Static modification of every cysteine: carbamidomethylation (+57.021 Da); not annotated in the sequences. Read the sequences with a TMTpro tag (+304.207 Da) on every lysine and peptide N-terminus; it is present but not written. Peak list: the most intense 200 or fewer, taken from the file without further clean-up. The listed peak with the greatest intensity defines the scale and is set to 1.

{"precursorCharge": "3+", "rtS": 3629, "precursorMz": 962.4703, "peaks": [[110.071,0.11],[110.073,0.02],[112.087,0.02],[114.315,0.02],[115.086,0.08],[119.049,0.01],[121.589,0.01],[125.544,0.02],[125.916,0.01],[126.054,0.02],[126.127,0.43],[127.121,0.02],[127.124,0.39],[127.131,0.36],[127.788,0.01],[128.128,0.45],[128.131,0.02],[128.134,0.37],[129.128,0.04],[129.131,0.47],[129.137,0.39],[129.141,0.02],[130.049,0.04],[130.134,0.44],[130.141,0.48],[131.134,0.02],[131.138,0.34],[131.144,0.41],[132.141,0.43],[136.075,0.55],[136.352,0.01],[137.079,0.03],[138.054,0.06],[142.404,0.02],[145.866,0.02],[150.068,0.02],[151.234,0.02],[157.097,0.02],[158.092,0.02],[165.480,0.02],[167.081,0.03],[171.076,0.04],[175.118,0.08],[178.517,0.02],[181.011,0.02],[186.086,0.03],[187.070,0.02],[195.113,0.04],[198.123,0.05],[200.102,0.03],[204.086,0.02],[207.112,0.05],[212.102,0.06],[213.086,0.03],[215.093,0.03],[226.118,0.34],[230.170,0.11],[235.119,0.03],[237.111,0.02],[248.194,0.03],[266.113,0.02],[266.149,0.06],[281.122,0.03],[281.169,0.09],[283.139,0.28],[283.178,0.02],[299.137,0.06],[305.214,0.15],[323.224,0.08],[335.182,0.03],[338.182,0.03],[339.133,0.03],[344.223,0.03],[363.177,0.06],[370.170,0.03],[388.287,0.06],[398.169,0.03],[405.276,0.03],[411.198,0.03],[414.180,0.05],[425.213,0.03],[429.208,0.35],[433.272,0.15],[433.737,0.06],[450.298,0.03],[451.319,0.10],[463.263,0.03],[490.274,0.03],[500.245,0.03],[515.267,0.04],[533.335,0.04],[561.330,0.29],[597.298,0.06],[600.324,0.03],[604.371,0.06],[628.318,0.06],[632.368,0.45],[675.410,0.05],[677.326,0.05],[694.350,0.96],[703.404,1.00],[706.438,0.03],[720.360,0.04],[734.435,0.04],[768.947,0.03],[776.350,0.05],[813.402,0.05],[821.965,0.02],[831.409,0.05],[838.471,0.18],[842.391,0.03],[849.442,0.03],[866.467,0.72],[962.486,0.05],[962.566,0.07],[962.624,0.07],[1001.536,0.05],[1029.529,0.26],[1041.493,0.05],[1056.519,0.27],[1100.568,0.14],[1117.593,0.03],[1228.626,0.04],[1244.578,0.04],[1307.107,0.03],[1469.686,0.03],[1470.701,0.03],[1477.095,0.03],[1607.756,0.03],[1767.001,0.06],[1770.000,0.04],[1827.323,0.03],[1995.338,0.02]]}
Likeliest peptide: QQAAYYAQTSPQGMPQHPPAPQGQ [very high, 99%]
Chemical formula: C120[13C]7H190N34[15N]2O39S
Monoisotopic mass: 2884.3887 Da
Precursor error: +0.1 ppm
Intensity explained: 83%
Bonds covered: 16 of 23
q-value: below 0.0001
Measured neutral mass: 2884.389 Da
Order taken from the database: T9-S10, P11-Q12, G13-M14, P15-Q16, P21-Q24
Peak assignments:
m/z 110.071: H immonium
m/z 126.127: reporter
m/z 127.121: reporter
m/z 127.124: reporter
m/z 127.131: reporter
m/z 128.128: reporter
m/z 128.131: reporter
m/z 128.134: reporter
m/z 129.128: reporter
m/z 129.131: reporter
m/z 129.137: reporter
m/z 129.141: reporter
m/z 130.134: reporter
m/z 130.141: reporter
m/z 131.134: reporter
m/z 131.138: reporter
m/z 131.144: reporter
m/z 132.141: reporter
m/z 136.075: Y immonium
m/z 137.079: Y immonium+i
m/z 186.086: y_2-H2O
m/z 187.070: y_2-NH3
m/z 195.113: int PP
m/z 198.123: int PQ-CO
m/z 200.102: int QA
m/z 226.118: int PQ
m/z 235.119: int HP
m/z 266.149: int PPA
m/z 283.139: int PQG
m/z 305.214: whole tag
m/z 363.177: int PQH
m/z 370.170: int SPQG
m/z 398.169: int AYY
m/z 405.276: a_1
m/z 411.198: y_4-H2O
m/z 414.180: int PQGM
m/z 429.208: y_4
m/z 433.272: b_1
m/z 500.245: y_5
m/z 533.335: a_2
m/z 561.330: b_2
m/z 597.298: y_6
m/z 604.371: a_3
m/z 628.318: int PQHPPA
m/z 632.368: b_3
m/z 675.410: a_4
m/z 677.326: y_7-NH3
m/z 694.350: y_7
m/z 703.404: b_4
m/z 831.409: y_8
m/z 838.471: a_5
m/z 849.442: b_5-NH3
m/z 866.467: b_5
m/z 1001.536: a_6
m/z 1029.529: b_6
m/z 1056.519: y_10
m/z 1100.568: b_7
m/z 1228.626: b_8
m/z 1244.578: y_12
m/z 1469.686: y_14
m/z 1470.701: y_14+i

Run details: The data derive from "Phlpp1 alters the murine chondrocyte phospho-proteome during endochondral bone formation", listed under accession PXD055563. Sampled organism(s): Mus musculus. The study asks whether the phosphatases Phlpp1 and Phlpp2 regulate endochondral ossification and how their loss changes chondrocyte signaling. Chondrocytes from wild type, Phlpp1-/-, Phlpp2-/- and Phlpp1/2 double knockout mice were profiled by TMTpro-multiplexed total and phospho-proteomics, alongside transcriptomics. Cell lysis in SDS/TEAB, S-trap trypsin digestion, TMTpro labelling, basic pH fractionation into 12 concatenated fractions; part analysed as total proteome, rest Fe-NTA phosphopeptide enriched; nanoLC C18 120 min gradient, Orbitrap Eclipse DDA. Conditions of this sample: material: chondrocytes; extract: total protein (unenriched); fraction: 09. The peptides come from proteins digested with trypsin.